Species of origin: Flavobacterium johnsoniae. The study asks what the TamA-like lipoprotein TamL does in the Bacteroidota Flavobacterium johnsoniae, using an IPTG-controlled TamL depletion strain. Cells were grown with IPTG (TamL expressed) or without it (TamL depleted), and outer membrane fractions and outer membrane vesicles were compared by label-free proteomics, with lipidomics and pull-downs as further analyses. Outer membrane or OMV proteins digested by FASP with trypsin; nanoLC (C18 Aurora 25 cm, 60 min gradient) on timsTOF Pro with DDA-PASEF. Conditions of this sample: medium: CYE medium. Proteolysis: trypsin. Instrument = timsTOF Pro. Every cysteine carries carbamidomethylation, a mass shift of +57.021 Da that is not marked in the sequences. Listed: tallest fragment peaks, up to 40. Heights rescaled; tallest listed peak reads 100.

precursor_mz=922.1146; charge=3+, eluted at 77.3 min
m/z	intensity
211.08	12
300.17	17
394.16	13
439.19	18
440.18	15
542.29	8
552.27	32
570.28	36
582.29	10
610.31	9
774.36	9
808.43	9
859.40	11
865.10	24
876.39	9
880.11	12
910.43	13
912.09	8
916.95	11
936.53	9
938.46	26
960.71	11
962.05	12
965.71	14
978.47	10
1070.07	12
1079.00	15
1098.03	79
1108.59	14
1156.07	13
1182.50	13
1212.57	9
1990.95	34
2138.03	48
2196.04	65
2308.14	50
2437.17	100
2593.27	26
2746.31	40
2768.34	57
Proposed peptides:
1) GNGVEIGFDYLDNVYGDKNIFSTAR	90%
PTMs: none | Elemental formula: C123H182N32O41 | Neutral mass: 2763.322 Da | Stretches of unproven order: G1-N2, G3-V4, Y10-Y15, G16-D17, N19-R25
Fragment matches:
m/z 211.08: b3-H2O
m/z 439.19: b5-H2O
m/z 440.18: b5-NH3
m/z 542.29: a6
m/z 552.27: b6-H2O
m/z 570.28: b6
m/z 808.43: y7
m/z 865.10: y23+++
m/z 936.53: y8
m/z 938.46: y16++
m/z 1098.03: y19++
m/z 1108.59: y10
m/z 1990.95: y17
m/z 2138.03: y18
m/z 2308.14: y20
m/z 2437.17: y21
m/z 2593.27: y23